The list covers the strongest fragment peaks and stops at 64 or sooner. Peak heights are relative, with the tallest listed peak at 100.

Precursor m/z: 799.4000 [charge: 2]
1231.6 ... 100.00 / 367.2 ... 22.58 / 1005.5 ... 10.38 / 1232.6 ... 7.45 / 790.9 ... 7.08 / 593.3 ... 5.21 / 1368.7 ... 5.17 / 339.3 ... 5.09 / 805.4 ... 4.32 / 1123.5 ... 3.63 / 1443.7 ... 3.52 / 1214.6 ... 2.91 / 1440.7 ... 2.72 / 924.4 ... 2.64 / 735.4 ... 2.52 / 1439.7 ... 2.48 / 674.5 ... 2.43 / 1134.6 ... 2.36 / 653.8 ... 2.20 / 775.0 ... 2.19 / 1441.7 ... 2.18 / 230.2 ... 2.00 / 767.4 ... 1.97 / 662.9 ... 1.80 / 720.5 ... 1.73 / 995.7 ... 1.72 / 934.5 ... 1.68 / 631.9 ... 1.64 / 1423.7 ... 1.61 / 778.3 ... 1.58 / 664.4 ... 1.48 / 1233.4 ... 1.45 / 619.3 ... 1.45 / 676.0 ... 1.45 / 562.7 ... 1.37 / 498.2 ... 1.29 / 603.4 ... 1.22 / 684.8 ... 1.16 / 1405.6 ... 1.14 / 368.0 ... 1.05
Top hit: [TMT6plex]-HPEAEMAQNSVR
Confidence: almost certain
Precursor error: -1.7 ppm; Matched intensity: 76%; Bond coverage: 9 of 11; Species: Homo sapiens; Stretches of unproven order: N9-V11
Labelled peaks:
1231.6 ... 100.00 y11 / 367.2 ... 22.58 b1 / 1005.5 ... 10.38 y9 / 1232.6 ... 7.45 y11 isotope / 790.9 ... 7.08 none / 593.3 ... 5.21 b3 / 1368.7 ... 5.17 none / 339.3 ... 5.09 a1 / 805.4 ... 4.32 y7 / 1123.5 ... 3.63 b8 / 1443.7 ... 3.52 none / 1214.6 ... 2.91 y11-NH3 / 1440.7 ... 2.72 none / 924.4 ... 2.64 b6 / 735.4 ... 2.52 none / 1439.7 ... 2.48 none / 674.5 ... 2.43 y6 / 1134.6 ... 2.36 y10 / 653.8 ... 2.20 none / 775.0 ... 2.19 none / 1441.7 ... 2.18 none / 230.2 ... 2.00 none / 767.4 ... 1.97 none / 662.9 ... 1.80 none / 720.5 ... 1.73 none / 995.7 ... 1.72 none / 934.5 ... 1.68 none / 631.9 ... 1.64 none / 1423.7 ... 1.61 b11 / 778.3 ... 1.58 none / 664.4 ... 1.48 b4 / 1233.4 ... 1.45 none / 619.3 ... 1.45 none / 676.0 ... 1.45 none / 562.7 ... 1.37 none / 498.2 ... 1.29 none / 603.4 ... 1.22 y5 / 684.8 ... 1.16 none / 1405.6 ... 1.14 none / 368.0 ... 1.05 none

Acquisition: Sample organism: Homo sapiens. Experimental condition: fraction: 5. Protease for the digest: trypsin. Mass spectrometer Orbitrap Fusion Lumos, fragmentation CID. Expect fragment mass errors of up to 0.5 m/z.